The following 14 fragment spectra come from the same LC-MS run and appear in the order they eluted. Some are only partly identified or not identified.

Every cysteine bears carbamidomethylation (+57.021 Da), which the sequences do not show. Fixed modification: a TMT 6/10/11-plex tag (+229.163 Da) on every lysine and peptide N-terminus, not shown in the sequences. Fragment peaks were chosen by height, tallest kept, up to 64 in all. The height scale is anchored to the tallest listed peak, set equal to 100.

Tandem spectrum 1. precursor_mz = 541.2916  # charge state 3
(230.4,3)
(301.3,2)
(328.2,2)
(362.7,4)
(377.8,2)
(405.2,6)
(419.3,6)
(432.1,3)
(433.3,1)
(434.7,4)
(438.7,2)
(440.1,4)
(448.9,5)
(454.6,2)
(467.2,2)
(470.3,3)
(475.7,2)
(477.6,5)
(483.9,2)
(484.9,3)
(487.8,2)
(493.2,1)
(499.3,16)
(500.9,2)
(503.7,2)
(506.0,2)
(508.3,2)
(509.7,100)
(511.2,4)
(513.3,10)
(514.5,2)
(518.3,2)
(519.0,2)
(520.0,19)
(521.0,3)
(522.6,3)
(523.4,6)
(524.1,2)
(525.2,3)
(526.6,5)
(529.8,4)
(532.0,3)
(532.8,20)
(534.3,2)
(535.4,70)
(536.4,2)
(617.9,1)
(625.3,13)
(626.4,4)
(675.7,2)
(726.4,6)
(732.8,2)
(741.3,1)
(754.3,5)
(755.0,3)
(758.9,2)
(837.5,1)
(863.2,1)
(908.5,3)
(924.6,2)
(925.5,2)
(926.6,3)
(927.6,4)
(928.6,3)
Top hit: AATAQSHTPQQPR
Reliability: toss-up
Alternatives: n/a
Fragment annotation:
precursor-18(3+) 535.4
b8(2+) 499.3
y5 625.3
y6 726.4
b7(2+) 448.9
y5 M+1 626.4
b1 301.3

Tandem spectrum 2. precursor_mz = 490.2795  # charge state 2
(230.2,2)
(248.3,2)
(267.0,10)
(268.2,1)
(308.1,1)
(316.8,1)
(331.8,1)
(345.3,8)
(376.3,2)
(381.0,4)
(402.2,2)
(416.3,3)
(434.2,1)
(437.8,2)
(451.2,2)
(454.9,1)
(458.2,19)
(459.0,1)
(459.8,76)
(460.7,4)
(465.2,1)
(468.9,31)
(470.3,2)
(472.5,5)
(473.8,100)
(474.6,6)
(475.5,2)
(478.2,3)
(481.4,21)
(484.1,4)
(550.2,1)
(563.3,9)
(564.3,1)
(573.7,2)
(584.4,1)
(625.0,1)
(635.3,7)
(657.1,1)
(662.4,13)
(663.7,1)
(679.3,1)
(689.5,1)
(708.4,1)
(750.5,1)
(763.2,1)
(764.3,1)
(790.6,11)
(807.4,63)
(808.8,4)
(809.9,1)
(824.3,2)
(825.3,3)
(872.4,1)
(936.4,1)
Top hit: no reliable match

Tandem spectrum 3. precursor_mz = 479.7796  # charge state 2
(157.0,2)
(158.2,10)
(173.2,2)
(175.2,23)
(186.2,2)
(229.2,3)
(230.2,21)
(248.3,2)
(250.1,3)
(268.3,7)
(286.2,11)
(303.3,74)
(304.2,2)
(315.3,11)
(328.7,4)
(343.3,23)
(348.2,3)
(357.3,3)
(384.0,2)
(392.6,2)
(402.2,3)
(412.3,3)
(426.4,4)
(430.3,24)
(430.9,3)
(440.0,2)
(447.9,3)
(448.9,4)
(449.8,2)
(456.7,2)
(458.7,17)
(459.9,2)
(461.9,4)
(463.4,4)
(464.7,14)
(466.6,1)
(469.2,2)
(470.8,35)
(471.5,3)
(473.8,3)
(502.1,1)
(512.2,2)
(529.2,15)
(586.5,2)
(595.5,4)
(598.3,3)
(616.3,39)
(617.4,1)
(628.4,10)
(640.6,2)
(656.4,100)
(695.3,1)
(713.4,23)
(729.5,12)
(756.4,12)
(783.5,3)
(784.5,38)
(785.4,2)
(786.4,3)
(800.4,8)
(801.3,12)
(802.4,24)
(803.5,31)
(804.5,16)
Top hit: LSPEGAR
Reliability: likely
Alternatives: n/a
Fragment annotation:
b4 656.4
y3 303.3
y6 616.3
b6 784.5
precursor-18(2+) 470.8
b2 430.3
b1 343.3
y1 175.2
b5 713.4
y5 529.2
a1 315.3
y3-17 286.2
y1-17 158.2
a4 628.4
a2 402.2
y6-18 598.3
b2-18 412.3
b6 M+1 785.4
y6 M+1 617.4

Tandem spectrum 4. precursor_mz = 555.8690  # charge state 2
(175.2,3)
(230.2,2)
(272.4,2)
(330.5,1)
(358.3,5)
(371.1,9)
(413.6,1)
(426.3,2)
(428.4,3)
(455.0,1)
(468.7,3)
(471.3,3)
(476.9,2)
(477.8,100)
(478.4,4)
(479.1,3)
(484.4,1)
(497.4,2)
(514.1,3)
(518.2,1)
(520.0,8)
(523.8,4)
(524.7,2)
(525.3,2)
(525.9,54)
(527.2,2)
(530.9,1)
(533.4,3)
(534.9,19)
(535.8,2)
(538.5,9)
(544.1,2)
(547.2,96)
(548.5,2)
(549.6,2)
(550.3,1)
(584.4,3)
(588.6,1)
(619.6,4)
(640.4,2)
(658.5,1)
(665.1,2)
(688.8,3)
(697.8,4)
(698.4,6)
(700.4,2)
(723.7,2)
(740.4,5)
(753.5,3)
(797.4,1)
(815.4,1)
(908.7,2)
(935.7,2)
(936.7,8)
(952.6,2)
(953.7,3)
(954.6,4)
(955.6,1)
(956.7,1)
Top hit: QIIRPVR
Reliability: likely
Alternatives: n/a
Fragment annotation:
precursor-18(2+) 547.2
y3 371.1
b6 936.7
b4 740.4
b1 358.3
b2 471.3
y6 753.5
b3 584.4
y1 175.2
a6 908.7
y5 640.4

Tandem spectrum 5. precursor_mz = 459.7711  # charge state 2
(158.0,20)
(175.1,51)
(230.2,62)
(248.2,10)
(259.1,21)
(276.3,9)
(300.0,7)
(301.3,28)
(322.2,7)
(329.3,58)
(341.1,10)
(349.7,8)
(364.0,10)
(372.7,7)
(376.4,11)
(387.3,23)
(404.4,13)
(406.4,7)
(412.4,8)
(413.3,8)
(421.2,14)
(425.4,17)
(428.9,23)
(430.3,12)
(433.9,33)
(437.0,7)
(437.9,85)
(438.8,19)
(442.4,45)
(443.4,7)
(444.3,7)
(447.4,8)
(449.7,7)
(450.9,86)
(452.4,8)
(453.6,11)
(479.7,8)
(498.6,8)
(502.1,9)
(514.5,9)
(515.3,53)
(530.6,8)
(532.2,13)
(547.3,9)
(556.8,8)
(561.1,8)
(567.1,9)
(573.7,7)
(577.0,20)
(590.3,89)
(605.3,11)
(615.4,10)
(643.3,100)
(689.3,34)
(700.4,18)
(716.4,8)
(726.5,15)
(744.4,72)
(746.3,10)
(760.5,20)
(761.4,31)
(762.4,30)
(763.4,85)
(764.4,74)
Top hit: unassigned

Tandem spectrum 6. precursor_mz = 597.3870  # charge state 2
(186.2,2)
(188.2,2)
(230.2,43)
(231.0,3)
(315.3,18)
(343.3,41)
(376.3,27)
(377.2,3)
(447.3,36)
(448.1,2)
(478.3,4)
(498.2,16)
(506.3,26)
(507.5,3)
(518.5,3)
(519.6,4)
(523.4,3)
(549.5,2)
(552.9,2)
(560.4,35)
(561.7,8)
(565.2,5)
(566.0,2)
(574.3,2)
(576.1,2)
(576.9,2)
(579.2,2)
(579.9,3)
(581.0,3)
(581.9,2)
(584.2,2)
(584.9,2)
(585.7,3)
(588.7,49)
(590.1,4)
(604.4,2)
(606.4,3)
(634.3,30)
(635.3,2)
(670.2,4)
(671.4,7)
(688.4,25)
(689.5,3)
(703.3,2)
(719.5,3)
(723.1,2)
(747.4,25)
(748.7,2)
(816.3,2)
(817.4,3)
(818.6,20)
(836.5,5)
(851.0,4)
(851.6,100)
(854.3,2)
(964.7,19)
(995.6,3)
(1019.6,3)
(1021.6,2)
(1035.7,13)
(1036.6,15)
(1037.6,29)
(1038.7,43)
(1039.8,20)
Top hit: FAASLVK
Reliability: toss-up
Alternatives: n/a
Fragment annotation:
precursor-18(2+) 588.7
y1 376.3
b6 818.6
b5 719.5
b4 606.4

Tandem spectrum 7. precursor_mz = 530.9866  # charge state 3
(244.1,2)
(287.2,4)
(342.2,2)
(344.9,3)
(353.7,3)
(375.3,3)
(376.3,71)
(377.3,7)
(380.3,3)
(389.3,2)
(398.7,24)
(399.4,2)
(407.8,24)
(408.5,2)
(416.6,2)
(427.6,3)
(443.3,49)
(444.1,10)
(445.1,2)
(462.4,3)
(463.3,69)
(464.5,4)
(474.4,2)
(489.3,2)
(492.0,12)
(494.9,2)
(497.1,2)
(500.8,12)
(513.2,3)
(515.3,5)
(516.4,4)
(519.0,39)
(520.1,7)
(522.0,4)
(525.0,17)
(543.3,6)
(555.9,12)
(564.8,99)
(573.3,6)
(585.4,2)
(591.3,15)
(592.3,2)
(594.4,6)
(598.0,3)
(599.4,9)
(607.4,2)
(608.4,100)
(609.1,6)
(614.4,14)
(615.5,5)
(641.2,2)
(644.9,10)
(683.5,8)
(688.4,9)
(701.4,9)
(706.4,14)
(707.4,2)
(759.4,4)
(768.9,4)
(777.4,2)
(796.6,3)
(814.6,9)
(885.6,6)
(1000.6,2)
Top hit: no reliable match

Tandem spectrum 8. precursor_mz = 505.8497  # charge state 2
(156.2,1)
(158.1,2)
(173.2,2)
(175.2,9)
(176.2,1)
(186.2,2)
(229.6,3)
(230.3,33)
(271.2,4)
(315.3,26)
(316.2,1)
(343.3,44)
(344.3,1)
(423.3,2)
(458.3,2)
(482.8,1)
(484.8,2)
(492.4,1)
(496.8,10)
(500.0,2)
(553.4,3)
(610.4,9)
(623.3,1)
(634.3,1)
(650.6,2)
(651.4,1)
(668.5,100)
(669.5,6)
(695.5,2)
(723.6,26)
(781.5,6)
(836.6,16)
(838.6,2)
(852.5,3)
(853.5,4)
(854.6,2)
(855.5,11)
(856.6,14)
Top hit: IPLGLIR
Reliability: likely
Alternatives: n/a
Fragment annotation:
y6 668.5
b1 343.3
a1 315.3
b5 723.6
b6 836.6
precursor-18(2+) 496.8
y1 175.2
b4 610.4
y6 M+1 669.5
y2-17 271.2
b3 553.4
y4(2+) 229.6
b2-17 423.3

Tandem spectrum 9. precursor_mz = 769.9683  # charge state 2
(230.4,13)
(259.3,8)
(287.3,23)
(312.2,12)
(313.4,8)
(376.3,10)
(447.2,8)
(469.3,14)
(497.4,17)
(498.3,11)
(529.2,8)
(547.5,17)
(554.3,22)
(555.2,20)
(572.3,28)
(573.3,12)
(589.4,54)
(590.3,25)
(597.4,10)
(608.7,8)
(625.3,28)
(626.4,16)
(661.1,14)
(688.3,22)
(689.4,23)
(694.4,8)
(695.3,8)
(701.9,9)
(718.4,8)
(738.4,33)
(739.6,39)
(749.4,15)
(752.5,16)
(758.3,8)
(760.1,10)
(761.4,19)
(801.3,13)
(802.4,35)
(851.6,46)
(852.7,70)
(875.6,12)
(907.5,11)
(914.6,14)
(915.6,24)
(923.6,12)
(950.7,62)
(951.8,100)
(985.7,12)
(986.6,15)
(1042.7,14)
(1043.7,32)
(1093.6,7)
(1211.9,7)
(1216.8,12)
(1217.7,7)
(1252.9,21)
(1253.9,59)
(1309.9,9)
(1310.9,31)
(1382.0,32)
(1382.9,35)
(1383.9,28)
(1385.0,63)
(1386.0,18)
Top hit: unassigned

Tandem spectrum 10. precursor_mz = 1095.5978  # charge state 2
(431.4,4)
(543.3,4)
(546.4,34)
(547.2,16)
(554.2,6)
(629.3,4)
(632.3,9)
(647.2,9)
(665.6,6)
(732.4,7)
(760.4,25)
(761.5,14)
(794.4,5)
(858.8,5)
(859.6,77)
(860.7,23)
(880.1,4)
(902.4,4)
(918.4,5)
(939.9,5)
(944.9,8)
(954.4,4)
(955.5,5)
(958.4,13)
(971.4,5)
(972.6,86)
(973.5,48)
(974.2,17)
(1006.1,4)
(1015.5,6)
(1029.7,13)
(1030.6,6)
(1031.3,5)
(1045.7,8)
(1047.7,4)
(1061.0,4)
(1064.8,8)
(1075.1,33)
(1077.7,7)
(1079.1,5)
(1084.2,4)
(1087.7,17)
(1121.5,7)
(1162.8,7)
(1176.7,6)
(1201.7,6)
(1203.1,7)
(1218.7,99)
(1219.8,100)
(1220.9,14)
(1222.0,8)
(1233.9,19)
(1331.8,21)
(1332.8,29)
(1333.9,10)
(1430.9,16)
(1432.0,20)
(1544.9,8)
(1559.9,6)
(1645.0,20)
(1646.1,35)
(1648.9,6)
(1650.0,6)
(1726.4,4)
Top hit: unidentified

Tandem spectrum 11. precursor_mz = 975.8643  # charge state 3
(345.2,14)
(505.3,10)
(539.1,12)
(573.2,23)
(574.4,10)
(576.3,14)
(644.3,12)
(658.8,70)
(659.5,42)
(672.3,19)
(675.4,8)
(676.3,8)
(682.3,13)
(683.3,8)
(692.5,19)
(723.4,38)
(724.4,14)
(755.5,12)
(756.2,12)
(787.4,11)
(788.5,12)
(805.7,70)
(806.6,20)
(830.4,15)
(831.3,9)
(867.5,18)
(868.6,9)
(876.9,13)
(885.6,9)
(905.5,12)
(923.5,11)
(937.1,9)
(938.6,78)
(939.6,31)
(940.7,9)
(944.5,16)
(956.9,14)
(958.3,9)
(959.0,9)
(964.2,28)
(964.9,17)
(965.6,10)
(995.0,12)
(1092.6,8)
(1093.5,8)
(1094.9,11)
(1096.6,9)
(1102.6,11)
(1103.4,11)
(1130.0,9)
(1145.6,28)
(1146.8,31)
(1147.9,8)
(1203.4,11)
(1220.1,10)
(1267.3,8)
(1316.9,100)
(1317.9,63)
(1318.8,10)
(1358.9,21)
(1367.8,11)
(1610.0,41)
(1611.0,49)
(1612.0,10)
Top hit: QPLDLAAPCSVEVPPAGASLPSPGPLR
Reliability: very likely
Alternatives: n/a
Fragment annotation:
y14 1316.9
b7 938.6
y14(2+) 658.8
b13(2+) 805.7
y14 M+1 1317.9
b13 M+1 1611.0
b13 1610.0
y7 723.4
b7 M+1 939.6
b6 867.5
y7 M+1 724.4
y9-18 905.5
y20(2+) 995.0
y9 923.5
b6 M+1 868.6
y19-18(2+) 937.1
b20-18(2+) 1092.6

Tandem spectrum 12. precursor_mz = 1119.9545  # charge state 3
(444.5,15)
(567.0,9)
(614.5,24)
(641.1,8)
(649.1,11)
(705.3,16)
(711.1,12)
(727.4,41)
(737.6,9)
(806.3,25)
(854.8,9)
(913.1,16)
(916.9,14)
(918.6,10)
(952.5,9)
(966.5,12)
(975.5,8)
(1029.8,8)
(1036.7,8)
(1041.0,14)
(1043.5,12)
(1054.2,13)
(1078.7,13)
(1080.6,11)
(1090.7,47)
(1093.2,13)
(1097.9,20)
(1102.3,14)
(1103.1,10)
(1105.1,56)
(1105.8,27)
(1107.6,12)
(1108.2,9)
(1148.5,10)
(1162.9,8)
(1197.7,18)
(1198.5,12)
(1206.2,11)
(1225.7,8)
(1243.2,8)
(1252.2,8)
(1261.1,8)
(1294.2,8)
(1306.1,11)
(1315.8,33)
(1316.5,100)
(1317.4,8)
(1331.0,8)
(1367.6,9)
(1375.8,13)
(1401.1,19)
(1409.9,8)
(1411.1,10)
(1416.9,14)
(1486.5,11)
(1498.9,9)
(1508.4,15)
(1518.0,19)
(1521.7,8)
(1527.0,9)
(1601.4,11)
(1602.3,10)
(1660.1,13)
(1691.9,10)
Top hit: unassigned

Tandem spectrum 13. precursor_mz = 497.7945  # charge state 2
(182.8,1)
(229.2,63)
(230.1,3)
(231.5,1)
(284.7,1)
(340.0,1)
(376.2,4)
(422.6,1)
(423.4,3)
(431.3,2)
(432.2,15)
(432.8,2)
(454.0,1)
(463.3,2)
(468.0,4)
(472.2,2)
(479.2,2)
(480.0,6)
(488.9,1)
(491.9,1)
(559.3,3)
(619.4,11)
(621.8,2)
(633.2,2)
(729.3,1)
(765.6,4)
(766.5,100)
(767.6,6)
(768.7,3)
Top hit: no reliable match

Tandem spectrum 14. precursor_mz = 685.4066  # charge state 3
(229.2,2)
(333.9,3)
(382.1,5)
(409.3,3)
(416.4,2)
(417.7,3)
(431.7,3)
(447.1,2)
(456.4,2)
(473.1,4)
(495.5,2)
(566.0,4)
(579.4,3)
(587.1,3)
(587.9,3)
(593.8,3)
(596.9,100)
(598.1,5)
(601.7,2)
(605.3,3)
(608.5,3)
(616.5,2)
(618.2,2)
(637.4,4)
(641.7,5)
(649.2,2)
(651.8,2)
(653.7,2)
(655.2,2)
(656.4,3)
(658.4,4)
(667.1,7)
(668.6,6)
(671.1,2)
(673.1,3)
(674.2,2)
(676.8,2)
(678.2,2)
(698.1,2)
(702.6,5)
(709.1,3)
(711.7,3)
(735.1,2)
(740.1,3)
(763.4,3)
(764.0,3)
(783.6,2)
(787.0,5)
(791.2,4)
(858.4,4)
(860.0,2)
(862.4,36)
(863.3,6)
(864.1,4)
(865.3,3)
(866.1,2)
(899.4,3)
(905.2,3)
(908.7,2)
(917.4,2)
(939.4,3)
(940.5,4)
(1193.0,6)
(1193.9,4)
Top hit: IICFVPPVDVVLNIAR
Reliability: likely
Alternatives: n/a
Fragment annotation:
y11(2+) 596.9
b5 862.4
b5 M+1 863.3
y4 473.1
b4 763.4
y8 899.4
b2 456.4

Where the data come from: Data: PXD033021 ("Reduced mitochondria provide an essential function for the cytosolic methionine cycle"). Origin (species): Paratrimastix pyriformis. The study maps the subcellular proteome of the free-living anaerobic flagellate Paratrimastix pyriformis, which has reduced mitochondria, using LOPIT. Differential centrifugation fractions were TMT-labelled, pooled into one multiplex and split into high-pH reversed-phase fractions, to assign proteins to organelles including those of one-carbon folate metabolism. Conditions of this sample: material: cells; tmt channels: differential centrifugation subcellular fractions (LOPIT). Digestion of the proteins employed trypsin. How were the spectra acquired? On Orbitrap Fusion, using CID. Fragment tolerance: 0.5 m/z.